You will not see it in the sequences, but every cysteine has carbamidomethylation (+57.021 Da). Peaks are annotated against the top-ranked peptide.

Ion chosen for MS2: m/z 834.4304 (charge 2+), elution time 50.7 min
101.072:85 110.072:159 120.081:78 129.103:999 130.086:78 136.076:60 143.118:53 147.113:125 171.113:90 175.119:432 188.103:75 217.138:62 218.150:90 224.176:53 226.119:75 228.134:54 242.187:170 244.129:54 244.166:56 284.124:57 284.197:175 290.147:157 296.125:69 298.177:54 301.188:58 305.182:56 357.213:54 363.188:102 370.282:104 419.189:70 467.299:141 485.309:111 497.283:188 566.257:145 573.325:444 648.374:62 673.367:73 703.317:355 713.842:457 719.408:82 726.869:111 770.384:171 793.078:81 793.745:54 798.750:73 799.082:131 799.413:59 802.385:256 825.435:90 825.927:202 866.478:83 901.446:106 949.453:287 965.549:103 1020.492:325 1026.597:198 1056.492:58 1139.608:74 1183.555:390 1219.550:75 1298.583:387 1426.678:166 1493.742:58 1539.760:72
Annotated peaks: 110.072 -> imm(H) | 120.081 -> imm(F) | 136.076 -> imm(Y) | 175.119 -> y1 | 224.176 -> b2-H2O | 242.187 -> b2 | 244.129 -> internal KD | 290.147 -> y2 | 357.213 -> internal LKD | 370.282 -> b3 | 419.189 -> y3 | 467.299 -> b4-H2O | 485.309 -> b4 | 566.257 -> y4 | 648.374 -> b5 | 703.317 -> y5 | 713.842 -> y11^2 | 719.408 -> b6 | 770.384 -> y12^2 | 802.385 -> y6 | 866.478 -> b7 | 949.453 -> y7 | 965.549 -> b8 | 1020.492 -> y8 | 1183.555 -> y9 | 1298.583 -> y10 | 1426.678 -> y11 | 1493.742 -> b12 | 1539.760 -> y12
Sequence: KLKDYAFVHFEDR
Match confidence: very strong, 99%
Modified residues: none; Monoisotopic mass: 1666.8467 Da; Error: -0.3 ppm; Bond coverage: 12 of 12; Protein: Heterogeneous nuclear ribonucleoprotein R (HNRNPR, O43390); Protein's organism: Homo sapiens; Measured neutral mass: 1666.846 Da; Order not fixed by the main ion series: none

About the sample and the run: Species sampled: Homo sapiens. Recorded for this sample: material: bladder tissue; method: LC-MS/MS, Q Exactive HF. For digestion, trypsin was used. Ions fragmented via HCD.